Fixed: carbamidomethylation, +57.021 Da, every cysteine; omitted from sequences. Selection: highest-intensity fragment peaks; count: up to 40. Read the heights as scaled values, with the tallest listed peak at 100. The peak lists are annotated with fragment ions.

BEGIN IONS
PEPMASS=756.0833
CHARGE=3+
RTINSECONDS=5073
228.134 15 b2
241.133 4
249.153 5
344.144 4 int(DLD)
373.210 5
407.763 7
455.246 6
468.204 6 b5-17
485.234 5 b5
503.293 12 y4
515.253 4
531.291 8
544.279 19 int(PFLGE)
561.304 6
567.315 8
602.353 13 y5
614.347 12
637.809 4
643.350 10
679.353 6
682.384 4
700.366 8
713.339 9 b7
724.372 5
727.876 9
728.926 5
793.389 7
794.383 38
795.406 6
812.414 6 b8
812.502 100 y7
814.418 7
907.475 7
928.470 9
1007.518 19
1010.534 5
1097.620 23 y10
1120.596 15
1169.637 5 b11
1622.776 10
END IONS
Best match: NLAADLDVPFLGEVPIVQSIR
Certainty: fairly confident, 90%
Chemical formula: C103H168N26O31
Theoretical neutral mass: 2265.2369 Da
Mass error: -3.9 ppm
Share of listed intensity explained: 48%
Cleavages seen: 8 of 20
Protein: Iron-sulfur cluster carrier protein (SAMN05444388_101619, A0A1M5GYD4)
Stretches of unproven order: N1-L2, A3-D5, L6-D7, P9-L11, G12-V14, P15-I16, Q18-R21

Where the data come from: The sample analysed here came from Flavobacterium johnsoniae. Sample details: medium: CYE medium. The digesting enzyme was trypsin. Instrument for these spectra: timsTOF Pro.